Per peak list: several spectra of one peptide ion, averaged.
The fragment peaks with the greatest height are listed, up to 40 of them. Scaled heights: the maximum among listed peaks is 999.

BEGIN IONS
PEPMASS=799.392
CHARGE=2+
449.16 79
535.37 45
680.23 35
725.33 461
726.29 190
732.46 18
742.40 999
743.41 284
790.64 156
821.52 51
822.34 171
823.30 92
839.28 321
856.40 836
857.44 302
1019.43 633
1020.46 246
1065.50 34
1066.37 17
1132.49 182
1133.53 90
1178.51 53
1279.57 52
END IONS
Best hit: GNFFLYNPELNNR [90%]
Theoretical neutral mass: 1596.7685 Da; Intensity explained: 89%
Peak annotations:
  742.40 y6
  856.40 y7
  1019.43 y8
  725.33 b6-NH3 or y6-NH3
  839.28 b7-NH3 or y7-NH3
  857.44 y7 M+1
  743.41 y6 M+1
  1020.46 y8 M+1
  1132.49 y9
  790.64 p-H2O++
  1133.53 y9 M+1
  449.16 b4-NH3
  1178.51 b10-NH3
  1279.57 y10
  1065.50 b9-NH3
  1066.37 b9-NH3 M+1

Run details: The material is from Plasmodium falciparum. Fragmentation type: CID. Fragment masses are of low resolution, good to about 0.5 m/z.